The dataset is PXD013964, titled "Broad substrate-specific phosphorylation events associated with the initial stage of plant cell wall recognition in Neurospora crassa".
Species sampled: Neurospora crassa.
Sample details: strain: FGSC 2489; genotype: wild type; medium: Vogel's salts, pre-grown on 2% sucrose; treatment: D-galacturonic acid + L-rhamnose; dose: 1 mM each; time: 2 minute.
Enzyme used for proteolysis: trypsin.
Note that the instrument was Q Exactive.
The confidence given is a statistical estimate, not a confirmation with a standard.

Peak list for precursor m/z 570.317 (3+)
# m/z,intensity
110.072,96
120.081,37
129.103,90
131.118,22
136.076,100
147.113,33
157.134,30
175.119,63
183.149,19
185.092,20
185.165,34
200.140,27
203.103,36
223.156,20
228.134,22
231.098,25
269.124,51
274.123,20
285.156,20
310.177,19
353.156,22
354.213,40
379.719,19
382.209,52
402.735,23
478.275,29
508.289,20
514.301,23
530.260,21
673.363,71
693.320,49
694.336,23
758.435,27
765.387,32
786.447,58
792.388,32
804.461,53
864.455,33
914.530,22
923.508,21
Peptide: KTGDQYVIPGNIIYK [99%]
Calculated monoisotopic mass: 1707.9196 Da | Matched intensity: 40% | Cleavages seen: 7 of 14 | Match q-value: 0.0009 | Protein match: Large ribosomal subunit protein bL27m (mrp7, Q1K730) | Precursor neutral mass: 1707.929 Da | Order taken from the database: K1-Q5, G10-I13
Peak assignments: y1-H2O (129.10) | imm Y (136.08) | y1 (147.11) | int. PGN (269.12) | int. GNI (285.16) | y2 (310.18) | y6++ (354.21) | int. IPGN (382.21) | y7++ (402.74) | b5 (530.26) | b6 (693.32) | b7 (792.39) | y7 (804.46)